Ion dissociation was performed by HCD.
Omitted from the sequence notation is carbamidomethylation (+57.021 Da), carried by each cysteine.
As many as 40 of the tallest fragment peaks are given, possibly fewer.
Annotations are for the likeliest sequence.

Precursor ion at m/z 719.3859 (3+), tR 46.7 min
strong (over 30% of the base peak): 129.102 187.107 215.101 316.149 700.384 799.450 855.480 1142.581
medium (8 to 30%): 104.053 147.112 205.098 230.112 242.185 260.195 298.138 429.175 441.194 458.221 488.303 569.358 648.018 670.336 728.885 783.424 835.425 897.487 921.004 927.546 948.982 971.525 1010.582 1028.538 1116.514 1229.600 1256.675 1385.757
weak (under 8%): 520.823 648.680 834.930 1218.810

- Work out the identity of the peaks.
  Imm-M = 104.053, y1-H2O = 129.102, y1 = 147.112, a2 = 187.107, b2 = 215.101, y2-H2O = 242.185, y2 = 260.195, b3-H2O = 298.138, b3 = 316.149, b4-H2O = 429.175, int PDVE = 441.194, y4 = 488.303, y9^2 = 520.823, y17^3 = 648.018, int PKVESE = 670.336, y6 = 700.384, b13^2 = 728.885, y7 = 799.450, b15^2 = 834.930, b15^2 iso1 = 835.425, y15^2 = 855.480, y16^2 = 921.004, y8 = 927.546, b17^2 = 948.982, y17^2 = 971.525, b10 = 1116.514, b11 = 1229.600, y12 = 1385.757

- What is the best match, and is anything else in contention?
  DVTMPKVESEIKVPDVELK [very high, 99%]